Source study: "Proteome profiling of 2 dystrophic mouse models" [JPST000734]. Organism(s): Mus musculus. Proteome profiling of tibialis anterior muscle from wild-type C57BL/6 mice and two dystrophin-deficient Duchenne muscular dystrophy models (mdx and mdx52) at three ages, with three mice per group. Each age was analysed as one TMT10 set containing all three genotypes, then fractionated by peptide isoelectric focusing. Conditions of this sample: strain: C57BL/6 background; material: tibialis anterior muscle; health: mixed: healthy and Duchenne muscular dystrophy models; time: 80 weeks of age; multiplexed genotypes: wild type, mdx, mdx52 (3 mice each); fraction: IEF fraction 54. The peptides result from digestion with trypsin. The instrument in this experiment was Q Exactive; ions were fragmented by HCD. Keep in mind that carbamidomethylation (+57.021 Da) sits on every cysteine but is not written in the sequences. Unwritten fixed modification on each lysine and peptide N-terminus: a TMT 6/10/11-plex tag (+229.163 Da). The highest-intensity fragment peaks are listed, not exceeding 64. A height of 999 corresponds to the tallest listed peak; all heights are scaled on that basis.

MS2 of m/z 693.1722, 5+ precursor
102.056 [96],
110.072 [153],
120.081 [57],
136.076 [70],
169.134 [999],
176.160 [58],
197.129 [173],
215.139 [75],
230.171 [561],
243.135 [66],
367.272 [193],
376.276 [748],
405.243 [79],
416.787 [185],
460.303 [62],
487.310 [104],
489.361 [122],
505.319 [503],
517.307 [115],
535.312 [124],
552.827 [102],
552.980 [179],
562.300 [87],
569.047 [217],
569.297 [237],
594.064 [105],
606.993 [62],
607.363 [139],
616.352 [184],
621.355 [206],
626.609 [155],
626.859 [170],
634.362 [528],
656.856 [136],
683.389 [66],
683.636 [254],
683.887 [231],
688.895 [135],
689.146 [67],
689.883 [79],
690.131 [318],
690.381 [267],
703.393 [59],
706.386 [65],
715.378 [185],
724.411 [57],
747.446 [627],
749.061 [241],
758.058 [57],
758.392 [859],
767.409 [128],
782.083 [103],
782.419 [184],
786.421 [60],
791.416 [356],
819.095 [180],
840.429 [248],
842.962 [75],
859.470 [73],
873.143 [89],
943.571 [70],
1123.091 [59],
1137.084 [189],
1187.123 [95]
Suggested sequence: EKVW(+31.99)AHYEERPVEEVM(+15.99)PVLEEK (85%)
Theoretical neutral mass: 3460.8157 Da
Explained intensity: 59%
Source protein: Staphylococcal nuclease domain-containing protein 1 (Snd1, Q78PY7)
Residues: 655-676
Species: Mus musculus
Order taken from the database: E1-W4, Y7-E8, E9-R10, P11-E13, P17-V18
Interpreted peaks: int PV-CO (169.134); b14³⁺ (758.392); y1 (376.276); y4 (747.446); cleaved tag (230.171); y3 (634.362); y2 (505.319); b15³⁺ (791.416); b16³⁺ (840.429); b6²⁺ (621.355); b14²⁺ (1137.084); b13³⁺ (715.378); y3-H2O (616.352); int PV (197.129); immonium H (110.072); b8²⁺ (767.409); b4²⁺ (517.307); y2-H2O (487.310); b5²⁺ (552.827); immonium E (102.056); int LE-CO (215.139); y6 (943.571); immonium Y (136.076); int LE (243.135); b10³⁺ (606.993)